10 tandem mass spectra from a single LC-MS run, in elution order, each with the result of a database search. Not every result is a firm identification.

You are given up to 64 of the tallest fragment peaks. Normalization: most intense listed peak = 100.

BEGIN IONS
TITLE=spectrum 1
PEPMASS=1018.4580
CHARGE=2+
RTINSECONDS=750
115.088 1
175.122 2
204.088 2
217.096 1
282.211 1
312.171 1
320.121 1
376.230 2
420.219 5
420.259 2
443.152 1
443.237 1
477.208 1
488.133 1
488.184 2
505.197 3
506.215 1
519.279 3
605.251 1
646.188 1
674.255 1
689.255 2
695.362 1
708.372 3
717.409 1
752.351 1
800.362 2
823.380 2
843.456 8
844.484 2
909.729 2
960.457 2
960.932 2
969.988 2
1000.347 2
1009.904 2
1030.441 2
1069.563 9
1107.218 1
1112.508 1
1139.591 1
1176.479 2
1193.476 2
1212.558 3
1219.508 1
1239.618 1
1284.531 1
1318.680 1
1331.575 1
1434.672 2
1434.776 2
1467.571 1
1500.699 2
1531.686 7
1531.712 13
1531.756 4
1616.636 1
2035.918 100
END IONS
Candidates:
1. FGDANPPTS[Phospho]PEPQVVGSTR (prob. 0.95)
Molecular formula: C84H131N24O33P
Calculated monoisotopic mass: 2034.9048 Da
Peak identities:
m/z 175.122: y1
m/z 420.219: y4
m/z 519.279: y5
m/z 843.456: y8
m/z 1069.563: y10
m/z 1434.672: y13
m/z 1531.712: y14
m/z 823.380: y15++
m/z 320.121: b3
m/z 505.197: b5
m/z 800.362: b8
m/z 1239.618: y12-H3PO4
m/z 488.184: b5-NH3
m/z 477.208: a5
m/z 2035.918: precursor
m/z 689.255: int PPTS[Phospho]PE

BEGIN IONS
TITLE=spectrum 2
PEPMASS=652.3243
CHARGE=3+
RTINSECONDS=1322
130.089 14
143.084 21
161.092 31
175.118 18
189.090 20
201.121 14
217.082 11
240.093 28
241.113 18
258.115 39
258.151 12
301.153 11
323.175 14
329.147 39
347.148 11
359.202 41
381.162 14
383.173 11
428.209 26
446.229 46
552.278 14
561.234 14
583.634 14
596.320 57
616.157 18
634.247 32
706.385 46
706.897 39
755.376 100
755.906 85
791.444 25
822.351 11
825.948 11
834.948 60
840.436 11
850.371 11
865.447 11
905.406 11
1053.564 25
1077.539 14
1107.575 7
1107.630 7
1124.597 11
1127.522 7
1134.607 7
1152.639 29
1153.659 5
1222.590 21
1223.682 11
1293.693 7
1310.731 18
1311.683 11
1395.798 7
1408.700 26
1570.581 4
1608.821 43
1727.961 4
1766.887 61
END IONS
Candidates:
1. TSSAVTSVTASLRPAS[Phospho]PSR (prob. 0.98)
Molecular formula: C77H136N25O32P
Calculated monoisotopic mass: 1953.9521 Da
Peak identities:
m/z 175.118: y1
m/z 359.202: y3
m/z 1222.590: y11
m/z 1408.700: y13
m/z 755.376: y14++
m/z 1608.821: y15
m/z 840.436: y16++
m/z 1766.887: y17
m/z 189.090: b2
m/z 446.229: b5
m/z 596.320: y6-H3PO4
m/z 552.278: y10-H2O++
m/z 1124.597: y11-H3PO4
m/z 1223.682: y12-H3PO4
m/z 1310.731: y13-H3PO4
m/z 755.906: y15-H3PO4++
m/z 791.444: y16-H3PO4++
m/z 834.948: y17-H3PO4++
m/z 329.147: b4-H2O
m/z 428.209: b5-H2O
m/z 706.385: b15-H2O++
m/z 161.092: a2

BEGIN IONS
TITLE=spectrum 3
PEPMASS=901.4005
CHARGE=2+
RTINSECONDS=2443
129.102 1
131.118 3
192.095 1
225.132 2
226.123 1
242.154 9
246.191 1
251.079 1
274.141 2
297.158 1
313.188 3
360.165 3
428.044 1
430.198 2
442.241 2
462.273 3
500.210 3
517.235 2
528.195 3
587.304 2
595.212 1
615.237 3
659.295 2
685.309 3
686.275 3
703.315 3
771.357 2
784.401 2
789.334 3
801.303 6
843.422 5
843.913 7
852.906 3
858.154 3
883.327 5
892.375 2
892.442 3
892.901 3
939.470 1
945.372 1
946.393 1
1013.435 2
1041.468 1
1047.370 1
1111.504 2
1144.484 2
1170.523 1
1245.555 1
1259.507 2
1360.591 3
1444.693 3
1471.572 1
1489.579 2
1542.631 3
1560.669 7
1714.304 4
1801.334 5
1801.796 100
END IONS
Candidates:
1. LQAETDMIVDADKS[Phospho]SV (prob. 0.55)
2. LQAETDMIVDADKSS[Phospho]V (prob. 0.45)
Localization is not certain.
Peak identities (top candidate):
m/z 500.210: y4
m/z 615.237: y5
m/z 686.275: y6
m/z 801.303: y7
m/z 1013.435: y9
m/z 1144.484: y10
m/z 1259.507: y11
m/z 1360.591: y12
m/z 1560.669: y14
m/z 242.154: b2
m/z 313.188: b3
m/z 789.334: b7
m/z 274.141: y3-H3PO4
m/z 703.315: y7-H3PO4
m/z 883.327: y8-NH3
m/z 1542.631: y14-H2O
m/z 1170.523: b11-NH3
m/z 892.901: precursor-NH3++
m/z 1801.796: precursor

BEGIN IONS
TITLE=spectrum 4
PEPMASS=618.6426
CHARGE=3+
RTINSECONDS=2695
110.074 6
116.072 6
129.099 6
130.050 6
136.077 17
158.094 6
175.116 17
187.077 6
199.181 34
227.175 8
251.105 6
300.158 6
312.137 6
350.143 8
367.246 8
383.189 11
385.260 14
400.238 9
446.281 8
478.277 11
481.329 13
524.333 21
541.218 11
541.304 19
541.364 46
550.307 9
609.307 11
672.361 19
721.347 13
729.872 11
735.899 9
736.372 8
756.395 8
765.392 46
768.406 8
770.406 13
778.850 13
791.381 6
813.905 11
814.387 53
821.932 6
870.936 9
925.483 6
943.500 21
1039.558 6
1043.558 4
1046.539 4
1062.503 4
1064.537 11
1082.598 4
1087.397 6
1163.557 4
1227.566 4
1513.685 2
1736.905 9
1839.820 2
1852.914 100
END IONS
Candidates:
1. IIADYVGS[Phospho]PTTDPLRR (prob. 0.90)
Molecular formula: C78H129N22O28P
Calculated monoisotopic mass: 1852.9084 Da
Peak identities:
m/z 175.116: y1
m/z 541.364: y4
m/z 478.277: y8++
m/z 721.347: y12++
m/z 778.850: y13++
m/z 814.387: y14++
m/z 870.936: y15++
m/z 227.175: b2
m/z 158.094: y1-NH3
m/z 524.333: y4-NH3
m/z 541.304: y10-H3PO4++
m/z 672.361: y12-H3PO4++
m/z 729.872: y13-H3PO4++
m/z 765.392: y14-H3PO4++
m/z 821.932: y15-H3PO4++
m/z 199.181: a2
m/z 300.158: int IAD
m/z 367.246: int PLR
m/z 136.077: imm. Y

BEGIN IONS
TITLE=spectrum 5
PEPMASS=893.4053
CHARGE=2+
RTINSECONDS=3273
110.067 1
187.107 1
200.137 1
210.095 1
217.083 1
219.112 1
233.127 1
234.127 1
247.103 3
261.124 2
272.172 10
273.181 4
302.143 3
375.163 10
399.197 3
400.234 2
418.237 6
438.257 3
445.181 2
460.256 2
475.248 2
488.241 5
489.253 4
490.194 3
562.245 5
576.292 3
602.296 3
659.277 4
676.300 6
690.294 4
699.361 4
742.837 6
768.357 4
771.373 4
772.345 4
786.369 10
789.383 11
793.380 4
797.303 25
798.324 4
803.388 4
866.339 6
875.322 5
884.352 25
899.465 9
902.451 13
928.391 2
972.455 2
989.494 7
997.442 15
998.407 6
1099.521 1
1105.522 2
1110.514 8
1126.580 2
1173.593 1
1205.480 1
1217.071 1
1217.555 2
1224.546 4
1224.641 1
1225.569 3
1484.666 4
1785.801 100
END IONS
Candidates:
1. VSDPYNILSPSSSS[Phospho]PR (prob. 0.65)
2. VSDPYNILSPSS[Phospho]SSPR (prob. 0.10)
3. VSDPYNILSPSSS[Phospho]SPR (prob. 0.10)
4. VSDPYNILSPS[Phospho]SSSPR (prob. 0.10)
Localization is not certain.
Peak identities (top candidate):
m/z 272.172: y2
m/z 797.303: y7
m/z 884.352: y8
m/z 997.442: y9
m/z 1110.514: y10
m/z 1224.546: y11
m/z 1484.666: y13
m/z 742.837: y13++
m/z 187.107: b2
m/z 562.245: b5
m/z 676.300: b6
m/z 789.383: b7
m/z 902.451: b8
m/z 989.494: b9
m/z 1173.593: b11
m/z 602.296: y6-H3PO4
m/z 786.369: y8-H3PO4
m/z 866.339: y8-H2O
m/z 899.465: y9-H3PO4
m/z 1126.580: y11-H3PO4
m/z 659.277: b6-NH3
m/z 771.373: b7-H2O
m/z 772.345: b7-NH3
m/z 972.455: b9-NH3
m/z 1785.801: precursor
m/z 233.127: int PY-CO
m/z 261.124: int PY
m/z 375.163: int PYN
m/z 490.194: int DPYN

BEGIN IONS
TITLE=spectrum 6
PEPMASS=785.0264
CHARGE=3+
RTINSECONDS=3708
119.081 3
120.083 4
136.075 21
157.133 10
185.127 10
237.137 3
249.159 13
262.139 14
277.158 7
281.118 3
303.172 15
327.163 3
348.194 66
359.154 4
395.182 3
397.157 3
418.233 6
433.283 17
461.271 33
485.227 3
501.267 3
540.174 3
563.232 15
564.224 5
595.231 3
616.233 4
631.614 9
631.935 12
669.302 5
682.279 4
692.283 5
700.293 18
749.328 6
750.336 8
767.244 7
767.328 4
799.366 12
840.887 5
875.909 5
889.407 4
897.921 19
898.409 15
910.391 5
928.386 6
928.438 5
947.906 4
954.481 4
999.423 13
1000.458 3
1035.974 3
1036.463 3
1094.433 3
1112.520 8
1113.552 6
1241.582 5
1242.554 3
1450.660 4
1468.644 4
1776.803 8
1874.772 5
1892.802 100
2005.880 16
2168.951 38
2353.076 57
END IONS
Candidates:
1. AIYLPTQGTS[Phospho]ELAEVHGEDDK (prob. 0.60)
2. AIYLPTQGT[Phospho]SELAEVHGEDDK (prob. 0.25)
3. AIYLPT[Phospho]QGTSELAEVHGEDDK (prob. 0.15)
Localization is not certain.
Peak identities (top candidate):
m/z 262.139: y2
m/z 563.232: y5
m/z 700.293: y6
m/z 799.366: y7
m/z 928.386: y8
m/z 999.423: y9
m/z 1241.582: y11
m/z 1892.802: y17
m/z 2005.880: y18
m/z 669.302: y18+++
m/z 2168.951: y19
m/z 185.127: b2
m/z 348.194: b3
m/z 461.271: b4
m/z 1112.520: b10
m/z 359.154: y3-H2O
m/z 682.279: y6-H2O
m/z 910.391: y8-H2O
m/z 1468.644: y14-H3PO4
m/z 1874.772: y17-H2O
m/z 897.921: y17-H3PO4++
m/z 1035.974: y19-H3PO4++
m/z 157.133: a2
m/z 433.283: a4
m/z 2353.076: precursor
m/z 237.137: int VH
m/z 249.159: int IY-CO
m/z 277.158: int IY
m/z 136.075: imm. Y

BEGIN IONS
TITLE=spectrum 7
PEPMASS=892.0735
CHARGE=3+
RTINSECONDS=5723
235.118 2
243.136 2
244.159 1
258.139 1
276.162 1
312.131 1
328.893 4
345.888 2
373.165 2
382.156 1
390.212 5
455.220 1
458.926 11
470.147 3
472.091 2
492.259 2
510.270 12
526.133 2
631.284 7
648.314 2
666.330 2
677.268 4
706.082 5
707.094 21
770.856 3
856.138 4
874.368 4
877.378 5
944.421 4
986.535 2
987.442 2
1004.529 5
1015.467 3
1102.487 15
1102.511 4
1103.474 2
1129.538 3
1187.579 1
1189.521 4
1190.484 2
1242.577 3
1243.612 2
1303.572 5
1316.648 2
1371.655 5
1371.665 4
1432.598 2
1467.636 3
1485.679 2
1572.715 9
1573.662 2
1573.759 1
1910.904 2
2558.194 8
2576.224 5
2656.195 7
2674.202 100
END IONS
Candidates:
1. KKEDNAEEANLENSPQLSS[Phospho]PHEK (prob. 0.90)
Molecular formula: C107H173N32O46P
Calculated monoisotopic mass: 2673.1919 Da
Peak identities:
m/z 510.270: y4
m/z 677.268: y5
m/z 877.378: y7
m/z 1102.487: y9
m/z 1189.521: y10
m/z 1303.572: y11
m/z 1432.598: y12
m/z 944.421: b8
m/z 1015.467: b9
m/z 1242.577: b11
m/z 1371.655: b12
m/z 1485.679: b13
m/z 1572.715: b14
m/z 1910.904: b17
m/z 492.259: y4-H2O
m/z 666.330: y6-H3PO4
m/z 390.212: y7-H3PO4++
m/z 987.442: y8-H2O
m/z 1004.529: y9-H3PO4
m/z 2674.202: precursor

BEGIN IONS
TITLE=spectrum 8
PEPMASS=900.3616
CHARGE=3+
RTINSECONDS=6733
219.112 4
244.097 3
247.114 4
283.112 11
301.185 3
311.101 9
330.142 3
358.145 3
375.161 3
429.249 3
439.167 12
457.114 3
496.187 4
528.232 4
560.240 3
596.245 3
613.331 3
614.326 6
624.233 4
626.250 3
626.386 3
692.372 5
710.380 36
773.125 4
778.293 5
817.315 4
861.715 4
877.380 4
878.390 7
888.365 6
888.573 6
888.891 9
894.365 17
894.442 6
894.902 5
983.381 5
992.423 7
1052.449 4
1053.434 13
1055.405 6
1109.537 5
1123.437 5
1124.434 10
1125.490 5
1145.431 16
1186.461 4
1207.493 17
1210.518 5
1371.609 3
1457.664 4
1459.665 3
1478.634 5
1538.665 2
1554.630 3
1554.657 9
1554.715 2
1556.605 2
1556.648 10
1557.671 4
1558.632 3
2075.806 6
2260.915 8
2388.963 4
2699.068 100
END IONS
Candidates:
1. M[Oxidation]YQGAGGDMDGAMDDDAPAPSGGSGAGPK (prob. 0.55)
Peak identities:
m/z 301.185: y3
m/z 429.249: y5
m/z 2075.806: y23
m/z 2260.915: y26
m/z 2388.963: y27
m/z 311.101: b2
m/z 439.167: b3
m/z 496.187: b4
m/z 624.233: b6
m/z 1186.461: y27-NH3++
m/z 778.293: b8-H2O
m/z 283.112: a2
m/z 596.245: a6
m/z 894.365: precursor-H2O+++
m/z 2699.068: precursor

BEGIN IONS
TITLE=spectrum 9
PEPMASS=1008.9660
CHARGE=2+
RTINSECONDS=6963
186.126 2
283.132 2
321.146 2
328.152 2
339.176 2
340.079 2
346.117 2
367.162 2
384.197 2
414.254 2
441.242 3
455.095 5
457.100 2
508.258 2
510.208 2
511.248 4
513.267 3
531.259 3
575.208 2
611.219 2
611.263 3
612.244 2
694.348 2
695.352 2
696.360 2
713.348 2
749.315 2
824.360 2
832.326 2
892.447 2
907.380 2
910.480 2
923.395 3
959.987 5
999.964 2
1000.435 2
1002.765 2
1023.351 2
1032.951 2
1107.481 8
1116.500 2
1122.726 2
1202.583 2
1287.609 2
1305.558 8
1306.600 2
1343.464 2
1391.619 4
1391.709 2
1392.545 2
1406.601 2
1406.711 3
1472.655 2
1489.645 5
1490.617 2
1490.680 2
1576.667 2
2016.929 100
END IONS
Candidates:
1. NVGGLSPSPTPSPSQPES[Phospho]AK (prob. 0.80)
2. NVGGLSPSPTPSPS[Phospho]QPESAK (prob. 0.05)
Localization is not certain.
Peak identities (top candidate):
m/z 923.395: y8
m/z 1107.481: y10
m/z 1305.558: y12
m/z 1489.645: y14
m/z 1576.667: y15
m/z 441.242: b5
m/z 910.480: b10
m/z 1406.711: b15
m/z 513.267: y5-H3PO4
m/z 1472.655: y14-NH3
m/z 511.248: b6-NH3
m/z 694.348: b8-H2O
m/z 892.447: b10-H2O
m/z 186.126: a2
m/z 959.987: precursor-H3PO4++
m/z 999.964: precursor-H2O++
m/z 1000.435: precursor-NH3++
m/z 2016.929: precursor

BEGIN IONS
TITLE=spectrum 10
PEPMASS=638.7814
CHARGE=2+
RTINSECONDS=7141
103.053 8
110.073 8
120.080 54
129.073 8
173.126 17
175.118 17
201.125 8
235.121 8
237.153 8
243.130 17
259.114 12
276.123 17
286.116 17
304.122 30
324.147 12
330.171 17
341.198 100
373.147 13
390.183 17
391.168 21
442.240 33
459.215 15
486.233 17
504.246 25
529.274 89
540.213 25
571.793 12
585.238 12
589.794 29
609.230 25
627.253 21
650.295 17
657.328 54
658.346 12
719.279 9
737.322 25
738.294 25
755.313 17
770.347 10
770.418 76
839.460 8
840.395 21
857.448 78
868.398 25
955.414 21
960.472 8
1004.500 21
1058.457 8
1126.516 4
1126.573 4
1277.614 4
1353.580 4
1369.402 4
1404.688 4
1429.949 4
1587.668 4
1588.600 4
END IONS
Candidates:
1. SSFSLQSTPS[Phospho]R (prob. 0.90)
2. SSFSLQST[Phospho]PSR (prob. 0.10)
Localization is not certain.
Molecular formula: C50H82N15O22P
Calculated monoisotopic mass: 1275.5496 Da
Peak identities (top candidate):
m/z 175.118: y1
m/z 540.213: y4
m/z 627.253: y5
m/z 755.313: y6
m/z 868.398: y7
m/z 955.414: y8
m/z 341.198: y3-H3PO4
m/z 442.240: y4-H3PO4
m/z 529.274: y5-H3PO4
m/z 609.230: y5-H2O
m/z 657.328: y6-H3PO4
m/z 738.294: y6-NH3
m/z 770.418: y7-H3PO4
m/z 857.448: y8-H3PO4
m/z 1004.500: y9-H3PO4
m/z 391.168: b4-H2O
m/z 504.246: b5-H2O
m/z 589.794: precursor-H3PO4++
m/z 173.126: int SL-CO
m/z 201.125: int SL
m/z 120.080: imm. F

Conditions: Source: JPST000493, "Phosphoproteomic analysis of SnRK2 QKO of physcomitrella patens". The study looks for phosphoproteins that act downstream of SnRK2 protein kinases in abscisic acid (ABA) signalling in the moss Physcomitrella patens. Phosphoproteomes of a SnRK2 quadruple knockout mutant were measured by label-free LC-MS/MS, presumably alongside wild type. Sample details: organism: Physcomitrella patens. Digested with trypsin. Tandem mass spectra were obtained on TripleTOF 5600.